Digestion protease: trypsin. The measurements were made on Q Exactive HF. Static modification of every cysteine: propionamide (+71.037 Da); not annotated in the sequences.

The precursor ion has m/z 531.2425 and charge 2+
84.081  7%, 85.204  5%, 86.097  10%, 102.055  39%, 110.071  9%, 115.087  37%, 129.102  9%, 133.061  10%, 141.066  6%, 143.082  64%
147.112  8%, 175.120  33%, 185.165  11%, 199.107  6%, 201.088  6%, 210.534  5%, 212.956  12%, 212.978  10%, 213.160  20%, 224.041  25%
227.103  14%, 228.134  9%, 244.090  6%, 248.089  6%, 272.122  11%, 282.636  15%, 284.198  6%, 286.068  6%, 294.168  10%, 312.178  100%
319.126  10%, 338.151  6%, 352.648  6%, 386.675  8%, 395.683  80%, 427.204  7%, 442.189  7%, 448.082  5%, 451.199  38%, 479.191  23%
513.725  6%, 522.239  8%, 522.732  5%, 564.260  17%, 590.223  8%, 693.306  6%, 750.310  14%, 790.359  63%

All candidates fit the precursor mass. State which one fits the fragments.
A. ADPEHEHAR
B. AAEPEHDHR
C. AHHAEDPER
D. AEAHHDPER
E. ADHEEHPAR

Option B: AAEPEHDHR.

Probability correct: 99%
Interpreted peaks:
ion	m/z
y2	312.178
y6(2+)	395.683
b2	143.082
y6	790.359
imm E	102.055
y7-H2O(2+)	451.199
a2	115.087
y1	175.120
internal-PEHD	479.191
y4	564.260
y4(2+)	282.636
b7	750.310
internal-EP	227.103
b3	272.122
y2-H2O	294.168
imm H	110.071
y6-H2O(2+)	386.675
p-H2O(2+)	522.239
y3	427.204
internal-AE	201.088
internal-EP-CO	199.107
y5	693.306
y5-H2O(2+)	338.151
p-NH3(2+)	522.732